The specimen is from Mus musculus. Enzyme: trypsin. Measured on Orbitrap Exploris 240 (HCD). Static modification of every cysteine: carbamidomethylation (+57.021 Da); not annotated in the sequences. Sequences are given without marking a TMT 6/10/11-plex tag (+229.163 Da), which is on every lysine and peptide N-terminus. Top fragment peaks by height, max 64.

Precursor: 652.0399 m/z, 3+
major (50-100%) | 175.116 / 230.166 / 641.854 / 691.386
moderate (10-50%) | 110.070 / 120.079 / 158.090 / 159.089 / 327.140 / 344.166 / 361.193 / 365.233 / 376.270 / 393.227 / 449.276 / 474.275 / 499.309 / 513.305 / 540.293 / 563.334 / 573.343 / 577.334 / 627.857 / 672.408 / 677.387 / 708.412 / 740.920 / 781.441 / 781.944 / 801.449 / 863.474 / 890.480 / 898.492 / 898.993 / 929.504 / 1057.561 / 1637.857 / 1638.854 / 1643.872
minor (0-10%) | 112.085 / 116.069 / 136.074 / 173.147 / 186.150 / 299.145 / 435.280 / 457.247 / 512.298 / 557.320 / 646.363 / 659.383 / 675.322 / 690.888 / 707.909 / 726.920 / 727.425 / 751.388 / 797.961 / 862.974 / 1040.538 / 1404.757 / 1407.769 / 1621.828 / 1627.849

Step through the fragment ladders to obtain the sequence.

The precursor ion at m/z 652.0399 carries charge 3+, so its neutral mass is 1953.098 Da.

y series, C-terminal end first, starting from the mass of water plus a proton (19.018):
y1 175.116: +156.098 = R
y2 361.193: +186.077 = W
y3 474.275: +113.082 = L/I
y4 573.343: +99.068 = V
y5 672.408: +99.065 = V
y6 801.449: +129.041 = E
y7 929.504: +128.055 = Q
y8 1057.561: +128.057 = Q
MH+ - last y ion: 896.54 = a stretch that the mass alone does not identify

b ladder as read from the N-terminus, with a proton (1.007) as the base:
b1 393.227: +392.220 = Y with the terminal +229.16
b2 540.293: +147.066 = F

The complement of y 1057.561 lies 357.26 from b 540.293: K(+229.16)

The peptide in the match is YFKQQEVVLWR, at 1953.124 Da by calculation. Caveat: nothing in these steps tells L from I.

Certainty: very high
Annotation:
641.854	b6²⁺
230.166	whole tag
175.116	y1
691.386	b7²⁺
159.089	immonium W
740.920	b8²⁺
577.334	b5²⁺
393.227	b1
344.166	y2-NH3
672.408	y5
513.305	b4²⁺
1057.561	y8
801.449	y6
929.504	y7
449.276	b3²⁺
573.343	y4
781.944	y10²⁺ isotope
365.233	a1
120.079	immonium F
361.193	y2
781.441	y10²⁺
474.275	y3
158.090	y1-NH3
540.293	b2
708.412	y9²⁺ isotope
136.074	immonium Y
646.363	precursor-NH3³⁺
1040.538	y8-NH3
707.909	y9²⁺
112.085	immonium R-NH3
512.298	a2
457.247	y3-NH3